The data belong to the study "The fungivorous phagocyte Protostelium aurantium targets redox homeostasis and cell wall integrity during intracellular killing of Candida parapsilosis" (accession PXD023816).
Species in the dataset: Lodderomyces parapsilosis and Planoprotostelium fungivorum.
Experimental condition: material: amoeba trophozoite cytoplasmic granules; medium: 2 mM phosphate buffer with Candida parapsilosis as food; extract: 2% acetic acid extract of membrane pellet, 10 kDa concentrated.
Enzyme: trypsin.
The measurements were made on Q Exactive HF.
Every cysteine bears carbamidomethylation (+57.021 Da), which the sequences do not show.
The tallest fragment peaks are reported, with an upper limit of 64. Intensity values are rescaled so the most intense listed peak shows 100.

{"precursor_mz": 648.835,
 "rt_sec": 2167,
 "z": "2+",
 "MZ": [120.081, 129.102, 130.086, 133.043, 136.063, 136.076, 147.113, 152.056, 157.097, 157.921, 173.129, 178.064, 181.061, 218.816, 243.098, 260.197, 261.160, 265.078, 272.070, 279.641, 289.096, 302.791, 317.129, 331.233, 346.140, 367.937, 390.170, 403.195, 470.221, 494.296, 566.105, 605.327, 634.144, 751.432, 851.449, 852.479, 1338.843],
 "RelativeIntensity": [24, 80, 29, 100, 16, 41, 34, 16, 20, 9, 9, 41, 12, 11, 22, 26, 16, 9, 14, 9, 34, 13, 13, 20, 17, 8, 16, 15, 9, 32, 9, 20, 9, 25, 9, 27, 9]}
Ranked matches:
1) GVCQTTGVYALK (prob. 0.99)
Modified residues: only the fixed ones | Bonds covered: 8 of 11 | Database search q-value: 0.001 | Protein's organism: Planoprotostelium fungivorum | Observed mass: 1295.655 Da
Labelled peaks:
129.102,a2
130.086,y1-NH3
133.043,imm(C(cam))
136.076,imm(Y)
147.113,y1
157.097,b2
260.197,y2
289.096,int. CQ
317.129,b3
331.233,y3
494.296,y4
751.432,y7
852.479,y8